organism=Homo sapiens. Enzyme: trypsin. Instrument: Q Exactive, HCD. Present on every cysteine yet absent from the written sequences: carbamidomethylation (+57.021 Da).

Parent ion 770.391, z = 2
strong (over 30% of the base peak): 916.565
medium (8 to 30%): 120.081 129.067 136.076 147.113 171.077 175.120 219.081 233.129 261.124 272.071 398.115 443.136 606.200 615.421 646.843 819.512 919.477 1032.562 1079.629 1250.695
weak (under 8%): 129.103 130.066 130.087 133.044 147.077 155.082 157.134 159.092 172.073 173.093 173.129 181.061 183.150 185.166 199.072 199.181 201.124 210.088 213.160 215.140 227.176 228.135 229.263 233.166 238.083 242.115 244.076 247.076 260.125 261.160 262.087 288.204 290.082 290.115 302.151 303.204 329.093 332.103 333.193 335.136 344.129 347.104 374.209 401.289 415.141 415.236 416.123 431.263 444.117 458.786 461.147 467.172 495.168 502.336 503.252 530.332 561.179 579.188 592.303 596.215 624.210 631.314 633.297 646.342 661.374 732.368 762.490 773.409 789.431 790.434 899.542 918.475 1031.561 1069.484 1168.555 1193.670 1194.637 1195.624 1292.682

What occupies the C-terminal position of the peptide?
Arginine [R].

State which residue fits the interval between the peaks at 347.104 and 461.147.
The interval measures 114.043 and matches asparagine (N), residue mass 114.043.

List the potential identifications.
ECGNYPGFLTILR
Confidence: 99%
Competing matches: none found

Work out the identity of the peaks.
120.081 (Imm-F), 133.044 (Imm-C(cam)), 136.076 (Imm-Y), 155.082 (int PG), 172.073 (int GN), 175.120 (y1), 199.181 (int IL-CO), 215.140 (int LT), 227.176 (int IL), 233.129 (int YP-CO), 233.166 (int FL-CO), 261.124 (int YP), 261.160 (int FL), 262.087 (a2), 272.071 (b2-H2O), 288.204 (y2), 290.082 (b2), 302.151 (int PGF), 329.093 (b3-H2O), 332.103 (int CGN), 335.136 (int GNY), 347.104 (b3), 401.289 (y3), 415.236 (int PGFL), 443.136 (b4-H2O), 444.117 (b4-NH3), 458.786 (y8²⁺), 461.147 (b4), 495.168 (int CGNY), 502.336 (y4), 596.215 (a5), 606.200 (b5-H2O), 615.421 (y5), 624.210 (b5), 762.490 (y6), 819.512 (y7), 899.542 (y8-NH3), 916.565 (y8), 1079.629 (y9), 1193.670 (y10), 1250.695 (y11)